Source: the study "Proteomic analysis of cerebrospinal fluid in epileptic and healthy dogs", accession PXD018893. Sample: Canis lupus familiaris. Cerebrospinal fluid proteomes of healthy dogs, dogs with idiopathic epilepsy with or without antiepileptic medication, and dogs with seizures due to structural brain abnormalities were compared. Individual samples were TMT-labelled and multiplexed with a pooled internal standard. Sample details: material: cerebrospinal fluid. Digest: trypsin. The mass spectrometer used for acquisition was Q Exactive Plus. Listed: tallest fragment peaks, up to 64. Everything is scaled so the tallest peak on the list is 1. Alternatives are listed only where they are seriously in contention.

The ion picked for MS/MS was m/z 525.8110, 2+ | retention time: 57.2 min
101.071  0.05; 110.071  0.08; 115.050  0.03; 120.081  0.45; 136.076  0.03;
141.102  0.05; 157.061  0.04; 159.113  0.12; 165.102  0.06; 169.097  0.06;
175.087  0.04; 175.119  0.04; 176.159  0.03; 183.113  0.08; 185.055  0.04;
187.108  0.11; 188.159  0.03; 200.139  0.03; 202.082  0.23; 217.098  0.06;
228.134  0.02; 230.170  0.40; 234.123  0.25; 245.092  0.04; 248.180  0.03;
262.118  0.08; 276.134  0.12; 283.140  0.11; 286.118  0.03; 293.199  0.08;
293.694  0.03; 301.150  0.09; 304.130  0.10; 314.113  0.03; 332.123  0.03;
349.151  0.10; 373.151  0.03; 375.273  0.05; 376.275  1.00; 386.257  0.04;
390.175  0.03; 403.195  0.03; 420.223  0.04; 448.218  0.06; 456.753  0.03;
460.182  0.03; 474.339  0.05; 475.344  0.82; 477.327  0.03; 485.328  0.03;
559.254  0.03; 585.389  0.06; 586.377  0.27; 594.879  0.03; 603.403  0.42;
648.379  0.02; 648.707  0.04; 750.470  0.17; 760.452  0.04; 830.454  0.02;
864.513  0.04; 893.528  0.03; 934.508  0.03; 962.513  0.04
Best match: VSNFQVK(+229.16), confident, 98%
Modified residues: a TMT 6/10/11-plex tag on K7
Formula: C45[13C]4H80N11[15N]O13
Theoretical neutral mass: 1049.6072 Da
Precursor mass error: +0.2 ppm
Matched intensity: 77%
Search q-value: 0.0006
Observed mass: 1049.607 Da
Matched peaks:
101.071  0.05 [Imm-Q]; 110.071  0.08 [n/a]; 115.050  0.03 [n/a]; 120.081  0.45 [Imm-F]; 136.076  0.03 [n/a];
141.102  0.05 [n/a]; 157.061  0.04 [n/a]; 159.113  0.12 [a2+]; 165.102  0.06 [n/a]; 169.097  0.06 [b2-H2O+];
175.087  0.04 [n/a]; 175.119  0.04 [n/a]; 176.159  0.03 [n/a]; 183.113  0.08 [n/a]; 185.055  0.04 [n/a];
187.108  0.11 [b2+]; 188.159  0.03 [n/a]; 200.139  0.03 [int(QV-CO)]; 202.082  0.23 [int(SN)]; 217.098  0.06 [n/a];
228.134  0.02 [int(QV)]; 230.170  0.40 [whole tag]; 234.123  0.25 [int(NF-CO)]; 245.092  0.04 [n/a]; 248.180  0.03 [n/a];
262.118  0.08 [int(NF)]; 276.134  0.12 [int(FQ)]; 283.140  0.11 [b3-H2O+]; 286.118  0.03 [n/a]; 293.199  0.08 [n/a];
293.694  0.03 [n/a]; 301.150  0.09 [b3+]; 304.130  0.10 [n/a]; 314.113  0.03 [n/a]; 332.123  0.03 [n/a];
349.151  0.10 [int(SNF)]; 373.151  0.03 [n/a]; 375.273  0.05 [n/a]; 376.275  1.00 [y1+]; 386.257  0.04 [n/a];
390.175  0.03 [int(NFQ)]; 403.195  0.03 [n/a]; 420.223  0.04 [a4+]; 448.218  0.06 [b4+]; 456.753  0.03 [n/a];
460.182  0.03 [n/a]; 474.339  0.05 [n/a]; 475.344  0.82 [y2+]; 477.327  0.03 [n/a]; 485.328  0.03 [n/a];
559.254  0.03 [b5-NH3+]; 585.389  0.06 [y3-H2O+]; 586.377  0.27 [y3-NH3+]; 594.879  0.03 [n/a]; 603.403  0.42 [y3+];
648.379  0.02 [n/a]; 648.707  0.04 [n/a]; 750.470  0.17 [y4+]; 760.452  0.04 [n/a]; 830.454  0.02 [n/a];
864.513  0.04 [y5+]; 893.528  0.03 [n/a]; 934.508  0.03 [n/a]; 962.513  0.04 [n/a]